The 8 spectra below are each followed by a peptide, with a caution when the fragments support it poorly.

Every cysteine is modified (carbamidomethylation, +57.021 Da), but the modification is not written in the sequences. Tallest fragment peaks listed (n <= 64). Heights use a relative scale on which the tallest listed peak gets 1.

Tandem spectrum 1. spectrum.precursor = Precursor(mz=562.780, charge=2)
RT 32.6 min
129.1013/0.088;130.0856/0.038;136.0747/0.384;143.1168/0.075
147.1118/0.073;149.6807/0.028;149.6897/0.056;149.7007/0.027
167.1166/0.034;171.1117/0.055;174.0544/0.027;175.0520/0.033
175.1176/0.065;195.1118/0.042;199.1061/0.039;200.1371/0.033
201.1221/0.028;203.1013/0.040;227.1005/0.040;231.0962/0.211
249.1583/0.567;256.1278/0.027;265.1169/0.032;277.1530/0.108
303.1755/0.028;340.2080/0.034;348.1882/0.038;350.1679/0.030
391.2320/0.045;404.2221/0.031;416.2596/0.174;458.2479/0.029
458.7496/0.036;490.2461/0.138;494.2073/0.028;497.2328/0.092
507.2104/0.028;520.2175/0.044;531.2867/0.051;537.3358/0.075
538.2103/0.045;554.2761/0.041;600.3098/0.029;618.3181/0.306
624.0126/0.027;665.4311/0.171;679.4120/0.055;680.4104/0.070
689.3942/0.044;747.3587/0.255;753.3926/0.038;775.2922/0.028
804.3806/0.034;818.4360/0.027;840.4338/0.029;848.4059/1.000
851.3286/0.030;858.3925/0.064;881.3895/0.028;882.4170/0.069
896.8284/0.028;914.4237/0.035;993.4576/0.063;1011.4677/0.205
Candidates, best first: {"LYTESDLQR": 0.99}
Modified residues: none
Explained intensity: 63%
Cleavages seen: 8 of 8
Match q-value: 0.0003
Residues the ladder does not order: none
Peak labels: y7+ 848.4059, a2+ 249.1583, imm(Y) 136.0747, y5+ 618.3181, y6+ 747.3587, internal-TE 231.0962, y8+ 1011.4677, y3+ 416.2596, b2+ 277.1530, y8-H2O++ 497.2328, y1+ 175.1176, y8-H2O+ 993.4576, y4+ 531.2867, internal-TE-CO 203.1013, internal-YT 265.1169, y5-H2O+ 600.3098, y2+ 303.1755

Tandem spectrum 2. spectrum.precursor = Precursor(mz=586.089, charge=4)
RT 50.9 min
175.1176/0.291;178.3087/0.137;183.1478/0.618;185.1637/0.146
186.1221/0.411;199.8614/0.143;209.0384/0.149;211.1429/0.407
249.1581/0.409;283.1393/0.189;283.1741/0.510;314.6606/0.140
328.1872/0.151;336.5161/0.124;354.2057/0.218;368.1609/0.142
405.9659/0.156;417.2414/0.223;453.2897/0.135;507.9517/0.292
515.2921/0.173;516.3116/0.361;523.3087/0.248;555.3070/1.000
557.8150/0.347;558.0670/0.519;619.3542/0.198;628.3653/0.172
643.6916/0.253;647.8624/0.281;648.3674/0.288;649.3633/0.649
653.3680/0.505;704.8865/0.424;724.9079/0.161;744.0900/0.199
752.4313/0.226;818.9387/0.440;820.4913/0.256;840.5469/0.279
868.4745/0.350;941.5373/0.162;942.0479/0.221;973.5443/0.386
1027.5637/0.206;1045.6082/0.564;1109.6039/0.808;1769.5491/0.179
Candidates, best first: {"LPGKPLVDINGKPM[Oxidation]IVHVLER": 0.99}
Modified residues: oxidation on M14
Explained intensity: 74%
Cleavages seen: 15 of 20
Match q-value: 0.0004
Residues the ladder does not order: G3-K4, P5-L6, P13-I15, L19-E20
Peak labels: y9++ 555.3070, y9+ 1109.6039, y17+++ 649.3633, a2+ 183.1478, y9-CH4SO+ 1045.6082, y20++++ M+1 558.0670, internal-PGK 283.1741, y5+ 653.3680, y14++ 818.9387, y12++ 704.8865, internal-GK 186.1221, b2+ 211.1429, y17++ 973.5443, y4+ 516.3116, y15++ 868.4745, y20++++ 557.8150, y13+++ 507.9517, y1+ 175.1176, y11++ M+1 648.3674, y11++ 647.8624, b8+ 820.4913, y9-CH4SO++ 523.3087, y6+ 752.4313, y3+ 417.2414, y10++ 619.3542, y17-CH4SO++ 941.5373, internal-LVD 328.1872

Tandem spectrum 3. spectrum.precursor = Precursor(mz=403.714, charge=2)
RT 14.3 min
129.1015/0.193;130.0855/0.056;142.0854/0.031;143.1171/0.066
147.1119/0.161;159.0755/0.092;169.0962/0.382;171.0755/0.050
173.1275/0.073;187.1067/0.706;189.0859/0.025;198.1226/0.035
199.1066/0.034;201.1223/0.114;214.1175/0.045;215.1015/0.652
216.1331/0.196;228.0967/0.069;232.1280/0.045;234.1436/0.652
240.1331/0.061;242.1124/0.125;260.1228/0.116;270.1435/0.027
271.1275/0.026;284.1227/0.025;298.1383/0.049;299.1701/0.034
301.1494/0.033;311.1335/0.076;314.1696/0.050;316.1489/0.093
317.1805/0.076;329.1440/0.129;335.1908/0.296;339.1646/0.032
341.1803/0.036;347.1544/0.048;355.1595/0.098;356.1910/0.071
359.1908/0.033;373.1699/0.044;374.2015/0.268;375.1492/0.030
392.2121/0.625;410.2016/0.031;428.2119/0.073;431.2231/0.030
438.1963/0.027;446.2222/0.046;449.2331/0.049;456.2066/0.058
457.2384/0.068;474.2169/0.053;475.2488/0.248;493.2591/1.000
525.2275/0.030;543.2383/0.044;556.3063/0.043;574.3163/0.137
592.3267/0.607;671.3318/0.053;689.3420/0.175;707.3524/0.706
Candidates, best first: {"VDVTGTSK": 0.99}
Modified residues: none
Explained intensity: 79%
Cleavages seen: 7 of 7
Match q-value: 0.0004
Residues the ladder does not order: none
Peak labels: y5+ 493.2591, a2+ 187.1067, y7+ 707.3524, y2+ 234.1436, b2+ 215.1015, y4+ 392.2121, y6+ 592.3267, y3+ 335.1908, y4-H2O+ 374.2015, y5-H2O+ 475.2488, y2-H2O+ 216.1331, y1-H2O+ 129.1015, y7-H2O+ 689.3420, y1+ 147.1119, y6-H2O+ 574.3163, internal-TGT-H2O 242.1124, internal-TGT 260.1228, internal-VT 201.1223, internal-DVT 316.1489, internal-TG 159.0755, y3-H2O+ 317.1805, internal-VT-CO 173.1275, y1-NH3+ 130.0855, b3+ 314.1696, internal-TS-H2O 171.0755, internal-DVT-H2O 298.1383, internal-TGTS 347.1544, internal-DVTG 373.1699, internal-VTGT 359.1908, internal-TS 189.0859

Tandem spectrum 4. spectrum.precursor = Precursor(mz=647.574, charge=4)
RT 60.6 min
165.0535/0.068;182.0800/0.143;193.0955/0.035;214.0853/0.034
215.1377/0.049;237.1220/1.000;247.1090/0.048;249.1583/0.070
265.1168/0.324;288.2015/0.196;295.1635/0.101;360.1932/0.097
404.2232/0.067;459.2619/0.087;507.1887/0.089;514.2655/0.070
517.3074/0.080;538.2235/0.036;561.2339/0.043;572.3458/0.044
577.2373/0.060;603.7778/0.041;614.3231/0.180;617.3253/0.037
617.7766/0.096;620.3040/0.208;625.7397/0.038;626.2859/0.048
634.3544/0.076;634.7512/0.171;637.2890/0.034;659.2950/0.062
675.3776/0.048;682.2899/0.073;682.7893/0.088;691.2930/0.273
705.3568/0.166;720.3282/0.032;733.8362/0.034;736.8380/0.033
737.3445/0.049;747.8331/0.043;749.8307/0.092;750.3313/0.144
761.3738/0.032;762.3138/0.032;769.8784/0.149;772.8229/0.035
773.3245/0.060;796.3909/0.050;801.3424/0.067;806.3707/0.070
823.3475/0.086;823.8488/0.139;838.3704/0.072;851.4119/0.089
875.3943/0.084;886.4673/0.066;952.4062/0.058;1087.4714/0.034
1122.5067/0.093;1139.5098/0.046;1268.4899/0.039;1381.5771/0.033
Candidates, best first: {"M[Oxidation]VLVLGQEYEGLPDAARDPNDLR": 0.99}
Modified residues: oxidation on M1
Explained intensity: 24%
Cleavages seen: 11 of 22
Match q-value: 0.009
Residues the ladder does not order: M1-V2, G6-E8, G11-L12, P13-D14, A15-D18, P19-D21, L22-R23
Peak labels: y11++ 620.3040, y2+ 288.2015, y5+ 614.3231, y13++ 705.3568, y14++ 769.8784, b3+ 360.1932, y15++ 851.4119, b4+ 459.2619, y9++ 514.2655, b8+ 886.4673, internal-PDAARD 626.2859, b2+ 247.1090, b5+ 572.3458

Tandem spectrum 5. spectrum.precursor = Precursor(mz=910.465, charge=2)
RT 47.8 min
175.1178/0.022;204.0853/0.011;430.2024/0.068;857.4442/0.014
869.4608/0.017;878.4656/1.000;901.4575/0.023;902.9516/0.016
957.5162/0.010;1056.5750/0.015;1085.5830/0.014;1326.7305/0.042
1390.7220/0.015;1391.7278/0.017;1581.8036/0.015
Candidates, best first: {"SRADQLGASVVVSM[Oxidation]VER": 0.60, "something unlisted": 0.40}
Peak labels: parent-CH4SO++ 878.4656, b4+ 430.2024, y13-CH4SO+ 1326.7305, parent-H2O++ 901.4575, y1+ 175.1178, y13+ M+1 1391.7278, y13+ 1390.7220

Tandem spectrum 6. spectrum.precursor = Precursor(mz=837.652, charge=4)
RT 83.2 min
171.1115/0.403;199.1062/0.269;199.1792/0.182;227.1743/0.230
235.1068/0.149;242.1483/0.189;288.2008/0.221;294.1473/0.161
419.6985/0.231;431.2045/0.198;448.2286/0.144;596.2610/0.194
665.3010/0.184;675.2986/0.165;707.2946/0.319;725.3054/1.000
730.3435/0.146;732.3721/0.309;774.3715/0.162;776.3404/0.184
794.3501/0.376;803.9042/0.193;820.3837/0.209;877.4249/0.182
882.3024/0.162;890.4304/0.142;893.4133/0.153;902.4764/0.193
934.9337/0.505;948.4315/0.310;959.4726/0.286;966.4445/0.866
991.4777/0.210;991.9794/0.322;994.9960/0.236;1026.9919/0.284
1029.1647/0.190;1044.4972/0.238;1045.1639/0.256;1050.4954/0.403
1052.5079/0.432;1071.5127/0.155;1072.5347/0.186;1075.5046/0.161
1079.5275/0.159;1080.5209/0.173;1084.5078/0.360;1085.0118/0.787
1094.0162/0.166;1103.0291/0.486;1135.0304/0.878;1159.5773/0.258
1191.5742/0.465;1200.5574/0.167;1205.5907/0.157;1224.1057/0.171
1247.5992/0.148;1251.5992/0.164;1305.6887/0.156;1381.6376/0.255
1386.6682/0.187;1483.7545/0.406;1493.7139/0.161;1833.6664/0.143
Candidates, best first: {"TPPGAGDEIQLTDAIDM[Oxidation]LIEKETVEAYHM[Oxidation]K": 0.99}
Modified residues: oxidation on M17 and oxidation on M29
Explained intensity: 72%
Cleavages seen: 18 of 29
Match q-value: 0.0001
Residues the ladder does not order: T1-P2, P3-D7, I9-Q10, I19-E20, K21-T23, A26-Y27, M29-K30
Peak labels: b8+ 725.3054, y19++ 1135.0304, b10+ 966.4445, y18++ M+1 1085.0118, y15++ 934.9337, y19-CH4SO++ 1103.0291, y20++ 1191.5742, y18-CH4SO++ 1052.5079, a2+ 171.1115, y28+++ 1050.4954, y6+ 794.3501, y18++ 1084.5078, y16++ M+1 991.9794, b8-H2O+ 707.2946, b10-H2O+ 948.4315, y16-CH4SO++ 959.4726, y17++ 1026.9919, b2+ 199.1062, y20-CH4SO++ 1159.5773, y17-CH4SO++ 994.9960, internal-LI 227.1743, y16++ 991.4777, b9-H2O+ 820.3837, y3+ 431.2045, b7+ 596.2610, y13++ 803.9042, internal-IQ 242.1483, y6-H2O+ 776.3404, y5+ 665.3010, internal-LI-CO 199.1792, y14++ 877.4249, y10+ 1251.5992, y12+ 1493.7139, y18-H2O++ 1075.5046, y2+ 294.1473, b11+ 1079.5275, y7+ 893.4133, internal-AY 235.1068, y6-CH4SO+ 730.3435

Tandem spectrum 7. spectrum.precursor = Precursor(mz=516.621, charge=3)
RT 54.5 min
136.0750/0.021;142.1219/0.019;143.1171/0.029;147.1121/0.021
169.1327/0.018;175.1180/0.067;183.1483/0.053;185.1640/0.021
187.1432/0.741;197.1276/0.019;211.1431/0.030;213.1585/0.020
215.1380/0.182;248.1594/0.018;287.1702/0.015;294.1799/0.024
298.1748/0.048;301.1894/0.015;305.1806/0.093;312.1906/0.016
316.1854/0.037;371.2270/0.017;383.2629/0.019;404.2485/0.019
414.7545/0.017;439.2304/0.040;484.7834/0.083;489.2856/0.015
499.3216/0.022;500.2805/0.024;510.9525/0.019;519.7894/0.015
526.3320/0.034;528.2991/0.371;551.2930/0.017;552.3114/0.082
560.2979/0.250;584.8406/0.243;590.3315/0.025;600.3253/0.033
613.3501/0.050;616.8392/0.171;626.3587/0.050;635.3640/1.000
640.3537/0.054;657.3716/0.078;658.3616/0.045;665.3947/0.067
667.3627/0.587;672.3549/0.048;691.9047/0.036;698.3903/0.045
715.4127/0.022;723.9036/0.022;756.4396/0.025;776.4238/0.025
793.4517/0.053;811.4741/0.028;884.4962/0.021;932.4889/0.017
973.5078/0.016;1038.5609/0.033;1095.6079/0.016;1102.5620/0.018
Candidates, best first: {"TLTLSGM[Oxidation]LAEAIRR": 0.99}
Modified residues: oxidation on M7
Explained intensity: 74%
Cleavages seen: 7 of 13
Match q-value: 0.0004
Residues the ladder does not order: S5-M7, A9-R13
Peak labels: y12-CH4SO++ 635.3640, a2+ 187.1432, y12++ 667.3627, y10-CH4SO++ 528.2991, y10++ 560.2979, y11-CH4SO++ 584.8406, b2+ 215.1380, y11++ 616.8392, y1+ 175.1180, b3-H2O+ 298.1748, y6-NH3+ 698.3903, y12-H2O++ 658.3616, b3+ 316.1854, y13-CH4SO++ 691.9047, y7-NH3+ 811.4741, y6+ 715.4127, y13++ 723.9036, b2-H2O+ 197.1276, y10-NH3+ 1102.5620, y7++ 414.7545, y10-H2O++ 551.2930

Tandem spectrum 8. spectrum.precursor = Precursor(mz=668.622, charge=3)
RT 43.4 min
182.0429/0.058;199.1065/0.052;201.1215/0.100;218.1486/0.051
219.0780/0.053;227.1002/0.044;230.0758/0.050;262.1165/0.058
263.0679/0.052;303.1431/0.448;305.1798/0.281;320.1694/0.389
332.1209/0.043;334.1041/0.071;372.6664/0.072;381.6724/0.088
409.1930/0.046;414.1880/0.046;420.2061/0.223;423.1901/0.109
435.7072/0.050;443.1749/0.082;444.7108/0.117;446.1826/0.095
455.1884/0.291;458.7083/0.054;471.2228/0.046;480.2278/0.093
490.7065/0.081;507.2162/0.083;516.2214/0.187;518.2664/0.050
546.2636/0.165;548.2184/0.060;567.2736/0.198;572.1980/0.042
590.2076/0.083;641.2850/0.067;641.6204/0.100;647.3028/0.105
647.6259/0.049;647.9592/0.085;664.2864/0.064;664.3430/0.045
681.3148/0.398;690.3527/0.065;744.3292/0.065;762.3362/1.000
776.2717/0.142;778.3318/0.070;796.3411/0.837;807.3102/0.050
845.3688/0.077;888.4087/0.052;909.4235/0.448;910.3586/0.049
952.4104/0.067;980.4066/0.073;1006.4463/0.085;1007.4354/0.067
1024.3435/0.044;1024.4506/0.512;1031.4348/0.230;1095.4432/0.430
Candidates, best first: {"YRPETDM[Oxidation]ADLDNFDSAK": 0.99}
Modified residues: oxidation on M7
Explained intensity: 80%
Cleavages seen: 12 of 16
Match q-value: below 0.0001
Residues the ladder does not order: Y1-R2, P3-E4, T5-D6, A16-K17
Peak labels: b6+ 762.3362, y7+ 796.3411, y9+ 1024.4506, y8+ 909.4235, b2-NH3+ 303.1431, b9+ 1095.4432, y6+ 681.3148, b2+ 320.1694, b7++ 455.1884, y3+ 305.1798, b9-CH4SO+ 1031.4348, y4+ 420.2061, y5+ 567.2736, b4+ 546.2636, y2-NH3+ 201.1215, b7-H2O++ 446.1826, b6++ 381.6724, y9-H2O+ 1006.4463, internal-PETDM[Oxidation] 590.2076, internal-PETD 443.1749, b8++ 490.7065, b7-CH4SO+ 845.3688, b8+ 980.4066, b6-H2O++ 372.6664, internal-DM[Oxidation]A 334.1041, y7-H2O+ 778.3318, a8+ 952.4104, b6-H2O+ 744.3292, y6-NH3+ 664.2864, b9++ 548.2184, internal-NF 262.1165, internal-M[Oxidation]A 219.0780, internal-PE-CO 199.1065, internal-DM[Oxidation] 263.0679, y2+ 218.1486, internal-DN 230.0758, a4+ 518.2664, internal-PE 227.1002

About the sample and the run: Enzyme used for proteolysis: trypsin. Tandem mass spectra were obtained on Orbitrap Fusion Lumos by means of HCD fragmentation.